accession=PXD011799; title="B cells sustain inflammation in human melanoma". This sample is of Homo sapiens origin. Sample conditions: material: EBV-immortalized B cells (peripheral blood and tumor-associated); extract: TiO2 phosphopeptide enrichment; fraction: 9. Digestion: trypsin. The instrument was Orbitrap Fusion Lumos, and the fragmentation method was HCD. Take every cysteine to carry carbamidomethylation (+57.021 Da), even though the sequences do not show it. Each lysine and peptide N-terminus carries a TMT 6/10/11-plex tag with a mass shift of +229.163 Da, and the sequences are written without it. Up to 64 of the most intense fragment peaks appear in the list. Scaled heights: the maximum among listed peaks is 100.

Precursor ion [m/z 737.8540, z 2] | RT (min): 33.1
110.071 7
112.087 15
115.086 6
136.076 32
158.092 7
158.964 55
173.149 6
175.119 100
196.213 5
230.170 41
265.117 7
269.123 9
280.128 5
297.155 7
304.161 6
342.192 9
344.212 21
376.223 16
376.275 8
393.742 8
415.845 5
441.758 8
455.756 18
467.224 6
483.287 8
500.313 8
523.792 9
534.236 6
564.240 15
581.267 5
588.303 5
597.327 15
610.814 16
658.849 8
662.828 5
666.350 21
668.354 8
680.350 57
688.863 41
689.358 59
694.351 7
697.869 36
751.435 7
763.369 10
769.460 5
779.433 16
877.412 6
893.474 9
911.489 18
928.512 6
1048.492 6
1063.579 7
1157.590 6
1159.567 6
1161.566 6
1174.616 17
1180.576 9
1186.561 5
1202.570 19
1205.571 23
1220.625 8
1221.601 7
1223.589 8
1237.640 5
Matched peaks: 175.12: y1 +R, 304.16: y2 +E, 467.22: y3 +Y, 581.27: y4 +N, 694.35: y5 +I, 344.21: b1 +N, 500.31: b2 +R, 158.09: y1-NH3, 564.24: y4-NH3, 763.37: y6-H3PO4, 483.29: b2-NH3, 597.33: b3-NH3, 342.19: b4-H3PO4²⁺, 877.41: b5-NH3, 455.76: b6-H3PO4²⁺, 688.86: precursor-H3PO4²⁺, 112.09: imm. R-NH3, 136.08: imm. Y, 230.17: whole tag, 689.36: precursor-H3PO4²⁺+i
Peptide candidates:
* NRNS[+79.9663]INYER, secure, 99%
PTMs: phosphorylation on S4
Monoisotopic mass: 1473.6928 Da
Error: +0.4 ppm
Matched intensity: 45%
Order taken from the database: N3-S4